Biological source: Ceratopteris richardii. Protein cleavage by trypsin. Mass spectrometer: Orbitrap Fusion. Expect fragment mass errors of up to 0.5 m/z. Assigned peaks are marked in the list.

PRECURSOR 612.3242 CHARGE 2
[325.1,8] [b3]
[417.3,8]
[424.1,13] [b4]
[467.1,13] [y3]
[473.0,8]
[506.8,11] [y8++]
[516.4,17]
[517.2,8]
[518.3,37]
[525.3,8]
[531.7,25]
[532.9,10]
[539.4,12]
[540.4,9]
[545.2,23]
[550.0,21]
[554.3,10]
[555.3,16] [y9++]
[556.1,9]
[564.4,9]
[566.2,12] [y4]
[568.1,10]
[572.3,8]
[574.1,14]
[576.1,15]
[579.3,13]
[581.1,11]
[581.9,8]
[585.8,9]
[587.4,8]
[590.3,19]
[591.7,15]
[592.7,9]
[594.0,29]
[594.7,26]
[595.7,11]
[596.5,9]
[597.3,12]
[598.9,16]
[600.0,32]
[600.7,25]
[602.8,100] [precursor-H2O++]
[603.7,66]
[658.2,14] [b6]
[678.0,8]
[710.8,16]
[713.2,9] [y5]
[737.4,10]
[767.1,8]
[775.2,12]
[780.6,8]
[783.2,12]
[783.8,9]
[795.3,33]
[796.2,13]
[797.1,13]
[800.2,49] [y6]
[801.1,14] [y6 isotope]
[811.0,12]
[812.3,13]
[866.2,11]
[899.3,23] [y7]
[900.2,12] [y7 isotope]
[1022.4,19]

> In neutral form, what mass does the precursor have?
1222.634 Da, obtained as 2 × (m/z − 1.00728).

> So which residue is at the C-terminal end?
R (arginine).

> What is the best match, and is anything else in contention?
NPLVSFVYER
ID confidence: 0.99

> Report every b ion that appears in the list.
b3, b4 and b6.

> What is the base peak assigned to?
mz=602.8; ion=precursor-H2O++; description=the whole peptide after loss of water